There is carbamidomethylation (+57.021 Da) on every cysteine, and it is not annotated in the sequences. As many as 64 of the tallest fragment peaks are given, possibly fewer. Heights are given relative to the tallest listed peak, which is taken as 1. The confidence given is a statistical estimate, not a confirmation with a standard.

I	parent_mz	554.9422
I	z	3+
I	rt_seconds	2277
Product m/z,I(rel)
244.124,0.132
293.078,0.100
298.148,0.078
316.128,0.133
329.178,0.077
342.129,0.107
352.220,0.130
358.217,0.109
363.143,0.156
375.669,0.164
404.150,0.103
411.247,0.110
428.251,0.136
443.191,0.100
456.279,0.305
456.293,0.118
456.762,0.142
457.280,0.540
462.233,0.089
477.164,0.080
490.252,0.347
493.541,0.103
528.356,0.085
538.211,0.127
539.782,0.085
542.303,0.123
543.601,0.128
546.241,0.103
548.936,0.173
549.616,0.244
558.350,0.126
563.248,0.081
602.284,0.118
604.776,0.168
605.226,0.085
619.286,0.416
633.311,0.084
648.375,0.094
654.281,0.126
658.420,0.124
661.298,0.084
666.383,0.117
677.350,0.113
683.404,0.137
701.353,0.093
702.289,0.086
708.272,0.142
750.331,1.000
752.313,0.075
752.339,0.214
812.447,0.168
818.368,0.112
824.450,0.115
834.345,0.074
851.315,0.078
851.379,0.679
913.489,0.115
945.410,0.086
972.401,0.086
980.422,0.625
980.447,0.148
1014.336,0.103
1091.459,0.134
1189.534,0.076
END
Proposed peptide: KDIVVQETMEDIDK
Certainty: almost certain
Alternative assignments: none found
Calculated monoisotopic mass: 1661.8182 Da
Matched intensity: 45%
Bonds covered: 7 of 13
Protein: Calumenin (CALU, O43852)
Measured neutral mass: 1661.805 Da
Fragment matches: 750.331 is y6; 851.379 is y7; 980.422 is y8; 619.286 is y5; 490.252 is y4; 456.279 is b4; 548.936 is precursor-H2O^3; 812.447 is b7; 375.669 is y6^2; 683.404 is b6; 1091.459 is y9-NH3; 666.383 is b6-NH3; 913.489 is b8; 701.353 is b12^2; 477.164 is internal TMED; 1189.534 is y10-H2O; 834.345 is y7-NH3

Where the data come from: The sample material stems from Homo sapiens. Recorded for this sample: material: esophagogastric junction tissue. The protein sample was treated with trypsin for digestion. Analysis was carried out on autoflex.